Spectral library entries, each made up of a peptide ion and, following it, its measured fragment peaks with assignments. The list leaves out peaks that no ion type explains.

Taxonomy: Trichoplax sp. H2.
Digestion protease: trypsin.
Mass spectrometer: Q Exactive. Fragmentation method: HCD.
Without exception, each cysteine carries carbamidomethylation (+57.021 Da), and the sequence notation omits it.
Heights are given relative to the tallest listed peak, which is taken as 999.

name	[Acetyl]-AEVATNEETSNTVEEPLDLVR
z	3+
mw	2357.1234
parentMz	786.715
ProductMz;Abundance;Ion
171.113;74;int VA
175.119;212;y_1
183.112;58;int TV-H2O
201.123;77;int TV
216.097;62;int TN
229.118;160;int EV
243.097;990;b_2
259.093;75;int EE
274.186;130;y_2
314.171;325;a_3
326.170;45;int PLD
342.166;920;b_3
356.721;210;y_6++
373.133;43;int NEE
387.269;241;y_3
413.205;312;b_4
474.184;69;int TNEE
502.298;141;y_4
514.243;49;b_5
712.435;980;y_6
841.479;371;y_7
952.520;103;y_8-H2O
970.520;999;y_8
1069.593;338;y_9
1170.638;70;y_10
1371.728;75;y_12
1472.766;152;y_13
END
Estimated confidence: 99%

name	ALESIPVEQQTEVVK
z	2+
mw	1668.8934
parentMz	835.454
ProductMz;Abundance;Ion
129.102;70;y_1-H2O
147.112;39;y_1
157.133;365;a_2
185.128;544;b_2
243.133;89;int LE
314.169;107;b_3
345.250;29;y_3
383.191;585;b_4-H2O
401.202;248;b_4
454.232;28;int PVEQ
474.292;25;y_4
486.290;88;a_5
496.277;193;b_5-H2O
514.287;24;b_5
575.339;35;y_5
578.811;200;y_10++
831.464;27;y_7
960.494;33;y_8
1138.606;27;y_10-H2O
1156.618;999;y_10
END
Estimated confidence: 99%